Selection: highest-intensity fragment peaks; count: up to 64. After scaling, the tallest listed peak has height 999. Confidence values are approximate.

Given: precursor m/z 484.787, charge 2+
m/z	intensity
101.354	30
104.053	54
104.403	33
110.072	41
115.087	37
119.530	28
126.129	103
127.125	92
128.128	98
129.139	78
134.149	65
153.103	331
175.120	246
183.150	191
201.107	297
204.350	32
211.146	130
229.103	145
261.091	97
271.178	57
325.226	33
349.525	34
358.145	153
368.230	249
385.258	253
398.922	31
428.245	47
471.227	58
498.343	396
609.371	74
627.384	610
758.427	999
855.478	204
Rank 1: LPMELPIR 99%
Modifications: none | Matched intensity: 80% | Peptide ends: one end was not made by the enzyme | Residues the ladder does not order: P6-I7
Explained peaks:
101.354	30	?
104.053	54	imm. M
104.403	33	?
110.072	41	?
115.087	37	?
119.530	28	?
126.129	103	?
127.125	92	?
128.128	98	?
129.139	78	?
134.149	65	?
153.103	331	?
175.120	246	y1
183.150	191	a2
201.107	297	internal-PM-CO
204.350	32	?
211.146	130	b2
229.103	145	internal-PM
261.091	97	internal-ME
271.178	57	y2-NH3
325.226	33	?
349.525	34	?
358.145	153	internal-PME
368.230	249	y3-NH3
385.258	253	y3
398.922	31	?
428.245	47	y7++
471.227	58	b4
498.343	396	y4
609.371	74	y5-H2O
627.384	610	y5
758.427	999	y6
855.478	204	y7

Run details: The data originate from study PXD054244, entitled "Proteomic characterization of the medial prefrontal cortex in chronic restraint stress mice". Source species: Mus musculus. Sample conditions: material: medial prefrontal cortex. Protease used: trypsin. Instrument = Orbitrap Fusion Lumos.